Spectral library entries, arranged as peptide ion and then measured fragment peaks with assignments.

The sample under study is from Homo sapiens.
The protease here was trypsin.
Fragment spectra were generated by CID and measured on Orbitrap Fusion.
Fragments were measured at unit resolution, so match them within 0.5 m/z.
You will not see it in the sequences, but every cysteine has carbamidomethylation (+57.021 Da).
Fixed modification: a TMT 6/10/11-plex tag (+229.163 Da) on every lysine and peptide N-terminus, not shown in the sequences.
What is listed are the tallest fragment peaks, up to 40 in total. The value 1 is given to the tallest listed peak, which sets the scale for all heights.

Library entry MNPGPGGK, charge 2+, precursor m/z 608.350
[
230.20:0.21
333.27:0.10 = a1
361.27:0.25 = b1
362.24:0.04 = b1 iso1
371.31:0.04 = y6(2+)
433.35:0.06 = y2
447.32:0.15 = a2
475.31:0.74 = b2
476.28:0.20 = b2 iso1
559.62:0.05
560.39:0.04
572.36:0.08 = b3
576.54:0.15
578.45:0.04
585.60:0.05
587.44:0.29 = y4
588.37:0.11 = y4 iso1
590.42:0.16
591.35:0.05
599.73:0.28 = prec-H2O(2+)
600.40:0.15
623.58:0.05
629.35:0.13 = b4
630.33:0.05 = b4 iso1
644.46:0.18 = y5
645.45:0.07 = y5 iso1
728.62:0.22
741.53:1.00 = y6
742.50:0.42 = y6 iso1
838.49:0.05 = y7-NH3
855.53:0.22 = y7
856.50:0.11 = y7 iso1
986.60:0.08
987.60:0.06
1057.64:0.13
1058.60:0.24
1059.60:0.20
1060.61:0.11
1061.61:0.13
1062.62:0.09
]
Estimated probability: 99%

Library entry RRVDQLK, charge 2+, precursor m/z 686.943
[
230.12:0.06
376.32:0.09 = y1
542.52:0.07 = b2
599.62:0.18 = y3-H2O
600.53:0.15
601.52:0.08
608.38:0.13
609.41:0.14
617.46:0.91 = y3
618.48:0.28 = y3 iso1
633.26:0.05
641.60:0.05 = b3
642.59:0.08
648.11:0.07
648.94:0.06
655.58:0.06
657.23:0.13
658.48:0.11
659.51:0.07
660.59:0.05
665.79:0.14
666.52:0.28
667.49:0.13
668.63:0.20
669.65:0.32
670.51:0.13
671.75:0.06
678.28:1.00 = prec-H2O(2+)
678.97:0.30
714.45:0.05 = y4-H2O
738.43:0.07 = b4-H2O
739.54:0.16 = b4-NH3
740.46:0.09 = b4-NH3 iso1
756.56:0.63 = b4
757.55:0.24 = b4 iso1
987.75:0.06 = y6
997.66:0.07 = b6
1015.62:0.06
1198.77:0.05
1217.83:0.05
]
Estimated probability: 95%

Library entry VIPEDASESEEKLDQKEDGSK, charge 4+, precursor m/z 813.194
[
329.30:0.13 = b1
442.32:0.21 = b2
520.34:0.39 = y3
560.30:0.09
612.60:0.19 = y10(3+)
616.65:0.44
617.48:0.16
625.49:0.68 = y7(2+)
655.58:0.12 = y11(3+)
727.64:0.30 = y13(3+)
764.48:0.10 = y5
774.12:0.20
780.66:0.09
783.49:0.25 = b5
784.42:0.09 = b5 iso1
797.37:0.12
823.41:0.36 = y16(3+)
829.78:0.09 = b16(3+)
861.61:0.18 = y17(3+)
872.69:0.12 = b17(3+)
884.60:0.15
910.95:0.72 = b18(3+)
911.68:0.30
930.81:0.11
937.07:0.95 = y19(3+)
937.98:0.12
950.18:0.20
974.61:0.39 = y20(3+)
975.54:0.13
1001.23:1.00 = b14(2+)
1002.24:0.24
1007.79:0.28
1025.47:0.16
1026.33:0.16
1031.48:0.84
1032.22:0.76
1032.89:0.23
1033.64:0.10
1146.23:0.10 = y14-H2O(2+)
1155.37:0.11 = y14(2+)
]
Estimated probability: 99%

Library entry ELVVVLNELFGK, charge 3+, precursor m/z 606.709
[
336.21:0.19
376.35:0.19 = y1
411.44:0.13
425.29:0.51
433.32:0.51 = y2
434.31:0.18 = y2 iso1
468.49:0.14
524.78:0.37
560.29:0.17
561.28:0.16
563.52:0.63 = b8(2+)
573.59:0.13
580.37:0.64 = y3
581.38:0.24 = y3 iso1
587.22:0.15
588.59:0.38
593.07:0.25
594.02:0.14
595.19:0.19
597.65:0.42
617.70:0.13
620.07:0.74 = b9(2+)
620.94:0.16
630.76:0.32
644.50:0.22
654.62:0.21
664.94:0.13
667.08:0.15
671.57:0.14
680.93:0.52
683.45:0.13
684.93:0.18
693.59:1.00 = y4 or b10(2+)
694.40:0.47
695.41:0.13
721.67:0.21
722.63:0.23
768.48:0.15
770.57:0.13
771.64:0.15
]
Estimated probability: 99%

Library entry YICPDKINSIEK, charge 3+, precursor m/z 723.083
[
376.30:0.17 = y1
393.21:0.16 = b1
618.34:0.15 = y3 or b6(2+)
619.02:0.13
638.53:0.12 = a3
645.56:1.00 = y7(2+)
666.50:0.17
673.22:0.12
674.92:0.13 = b7(2+)
690.98:0.35
699.86:0.14
701.31:0.13
702.50:0.14
704.25:0.15
705.32:0.21 = y4
706.40:0.18
707.58:0.18
709.32:0.19
710.64:0.20
711.91:0.28
714.05:0.33
751.59:0.17 = y9(2+)
819.56:0.18 = y5
820.65:0.13
831.74:0.30 = y10(2+)
832.84:0.20
877.29:0.13
878.48:0.48 = b5
879.50:0.22 = b5 iso1
888.21:0.37 = y11(2+)
889.35:0.13
896.66:0.24 = b11(2+)
898.43:0.14
911.62:0.12
912.62:0.18
969.82:0.22
970.57:0.14
1004.95:0.27
1005.85:0.91
1006.85:0.41
]
Estimated probability: 99%

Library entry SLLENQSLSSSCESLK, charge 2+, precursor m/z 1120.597
[
376.33:0.24 = y1
430.27:0.23 = b2
489.33:0.22 = y2
672.43:0.45 = b4
803.54:0.20
865.62:0.56 = y5
866.55:0.25 = y5 iso1
914.62:0.56 = b6
915.45:0.30 = b6 iso1
952.55:0.62 = y6
957.68:0.22
1001.57:0.93 = b7
1038.04:0.32
1039.67:0.38 = y7
1080.73:0.22
1088.29:0.58
1090.52:0.31
1096.73:1.00 = b8-H2O
1097.85:0.33 = b8-H2O iso1
1100.71:0.28
1102.75:0.22
1103.48:0.29
1111.87:0.62 = prec-H2O(2+)
1126.55:0.38 = y8
1127.47:0.22 = y8 iso1
1201.82:0.19 = b9
1216.71:0.33
1239.64:0.62 = y9
1253.04:0.22
1288.71:0.39 = b10
1290.78:0.25
1326.80:0.84 = y10
1350.02:0.29
1358.77:0.20 = b11-NH3
1361.67:0.27
1375.96:0.22
1454.74:0.20 = y11
1568.76:0.55 = y12
1664.78:0.32 = b13
1810.89:0.23 = y14
]
Estimated probability: 99%